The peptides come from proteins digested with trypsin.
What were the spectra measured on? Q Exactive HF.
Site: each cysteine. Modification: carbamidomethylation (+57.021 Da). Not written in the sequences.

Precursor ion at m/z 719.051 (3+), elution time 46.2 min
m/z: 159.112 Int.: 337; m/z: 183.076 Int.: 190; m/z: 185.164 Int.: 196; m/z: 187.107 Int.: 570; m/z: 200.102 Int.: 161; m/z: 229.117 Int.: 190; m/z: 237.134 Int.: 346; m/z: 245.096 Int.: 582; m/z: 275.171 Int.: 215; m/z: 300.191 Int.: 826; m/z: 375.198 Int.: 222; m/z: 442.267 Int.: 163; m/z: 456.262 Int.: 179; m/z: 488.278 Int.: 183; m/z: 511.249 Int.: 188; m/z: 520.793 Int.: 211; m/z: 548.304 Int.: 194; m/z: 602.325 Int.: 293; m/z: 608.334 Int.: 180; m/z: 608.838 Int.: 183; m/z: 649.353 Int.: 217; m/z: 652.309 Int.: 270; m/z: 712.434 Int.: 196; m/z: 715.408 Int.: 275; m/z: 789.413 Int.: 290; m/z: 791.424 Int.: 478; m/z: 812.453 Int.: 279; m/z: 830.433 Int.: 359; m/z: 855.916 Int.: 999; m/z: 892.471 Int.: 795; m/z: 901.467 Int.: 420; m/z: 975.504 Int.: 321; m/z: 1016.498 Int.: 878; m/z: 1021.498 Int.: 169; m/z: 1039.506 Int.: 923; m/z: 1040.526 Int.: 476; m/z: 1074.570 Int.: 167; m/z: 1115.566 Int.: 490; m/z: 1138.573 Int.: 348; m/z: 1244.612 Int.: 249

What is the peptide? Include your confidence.
VKKNDINVEVDADLNLNNK
Confidence in the match: 99%

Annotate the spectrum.
375.20	y3
488.28	y4
602.33	y5
715.41	y6
830.43	y7
901.47	y8
1016.50	y9
1115.57	y10
1244.61	y11
812.45	b7
456.26	b8 2+
520.79	b9 2+
Another precursor seems to contribute: SVLVM[Oxidation]TAATSLNSK (2+), giving b2 187.11, b3 300.19, y5 548.30, y6 649.35, b8 789.41, y8 791.42, y9 892.47, y10 1039.51, y11 1138.57